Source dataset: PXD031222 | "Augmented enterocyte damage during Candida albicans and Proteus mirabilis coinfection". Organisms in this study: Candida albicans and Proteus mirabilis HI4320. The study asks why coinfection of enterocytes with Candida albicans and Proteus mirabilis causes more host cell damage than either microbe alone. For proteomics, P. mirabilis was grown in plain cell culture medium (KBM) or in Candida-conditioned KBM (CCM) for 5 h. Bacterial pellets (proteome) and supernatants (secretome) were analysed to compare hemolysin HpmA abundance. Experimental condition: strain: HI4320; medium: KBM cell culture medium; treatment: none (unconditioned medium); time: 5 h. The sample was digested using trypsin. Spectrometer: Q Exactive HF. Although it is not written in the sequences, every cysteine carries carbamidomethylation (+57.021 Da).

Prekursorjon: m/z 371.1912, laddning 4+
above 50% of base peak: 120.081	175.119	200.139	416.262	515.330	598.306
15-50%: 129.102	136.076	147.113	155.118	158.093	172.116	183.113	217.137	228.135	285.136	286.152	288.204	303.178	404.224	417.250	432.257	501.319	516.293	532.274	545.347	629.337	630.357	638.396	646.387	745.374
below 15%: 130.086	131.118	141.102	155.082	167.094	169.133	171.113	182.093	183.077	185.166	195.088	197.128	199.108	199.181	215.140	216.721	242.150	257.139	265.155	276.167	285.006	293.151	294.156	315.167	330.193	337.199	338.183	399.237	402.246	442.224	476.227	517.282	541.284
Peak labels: 175.119 -> y1, 120.081 -> F immonium, 598.306 -> y5, 745.374 -> y6, 217.137 -> a2, 404.224 -> y3, 158.093 -> y1-NH3, 228.135 -> internal AGV, 276.167 -> y2, 541.284 -> y4, 294.156 -> internal GVH
Possible identities: {"MLQAGVHFGHQTR": 0.99}
Mods: none; Chemical formula: C64H100N22O17S; Monoisotopic mass: 1480.7358 Da; Bonds covered: 6 of 12; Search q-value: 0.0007; Termini: one end was not made by the enzyme; Residues the ladder does not order: M1-H7